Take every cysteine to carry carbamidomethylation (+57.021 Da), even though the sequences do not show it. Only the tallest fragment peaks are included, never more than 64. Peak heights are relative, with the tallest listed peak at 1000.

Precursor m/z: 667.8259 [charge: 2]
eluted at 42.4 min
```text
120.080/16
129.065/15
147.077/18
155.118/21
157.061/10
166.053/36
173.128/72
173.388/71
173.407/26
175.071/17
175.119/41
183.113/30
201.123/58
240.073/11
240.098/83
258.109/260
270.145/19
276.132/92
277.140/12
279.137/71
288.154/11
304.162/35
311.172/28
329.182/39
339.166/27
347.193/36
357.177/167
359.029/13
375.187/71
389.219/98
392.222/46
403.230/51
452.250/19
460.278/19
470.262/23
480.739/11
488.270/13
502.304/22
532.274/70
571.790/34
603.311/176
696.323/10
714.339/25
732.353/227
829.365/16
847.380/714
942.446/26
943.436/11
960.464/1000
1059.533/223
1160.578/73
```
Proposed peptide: SSTVLDEAEVER
Chance of being right: 0.99
Could also be: none in contention
Modified residues: none; Chemical formula: C54H91N15O24; Matched intensity: 77%; Backbone bonds with an ion: 9 of 11; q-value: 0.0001; Residues the ladder does not order: D6-E7
Fragment annotation:
```text
120.080/16 <unknown>
129.065/15 <unknown>
147.077/18 <a(2)+>
155.118/21 <unknown>
157.061/10 <b(2)-H2O+>
166.053/36 <unknown>
173.128/72 <int. TV-CO>
173.388/71 <unknown>
173.407/26 <unknown>
175.071/17 <b(2)+>
175.119/41 <y(1)+>
183.113/30 <int. TV-H2O>
201.123/58 <int. TV>
240.073/11 <unknown>
240.098/83 <unknown>
258.109/260 <b(3)-H2O+>
270.145/19 <int. STV-H2O>
276.132/92 <unknown>
277.140/12 <unknown>
279.137/71 <unknown>
288.154/11 <int. STV>
304.162/35 <y(2)+>
311.172/28 <unknown>
329.182/39 <unknown>
339.166/27 <unknown>
347.193/36 <a(4)+>
357.177/167 <b(4)-H2O+>
359.029/13 <unknown>
375.187/71 <b(4)+>
389.219/98 <unknown>
392.222/46 <unknown>
403.230/51 <y(3)+>
452.250/19 <unknown>
460.278/19 <a(5)+>
470.262/23 <b(5)-H2O+>
480.739/11 <y(8)++>
488.270/13 <b(5)+>
502.304/22 <unknown>
532.274/70 <y(4)+>
571.790/34 <y(10)-H2O++>
603.311/176 <y(5)+>
696.323/10 <unknown>
714.339/25 <unknown>
732.353/227 <unknown>
829.365/16 <y(7)-H2O+>
847.380/714 <y(7)+>
942.446/26 <y(8)-H2O+>
943.436/11 <y(8)-NH3+>
960.464/1000 <y(8)+>
1059.533/223 <y(9)+>
1160.578/73 <y(10)+>
```

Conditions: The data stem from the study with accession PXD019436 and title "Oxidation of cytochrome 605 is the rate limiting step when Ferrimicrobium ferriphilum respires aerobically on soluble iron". The origin of the sample is Ferrimicrobium acidiphilum DSM 19497. Proteolysis: trypsin. Which instrument and fragmentation? Orbitrap Fusion and HCD.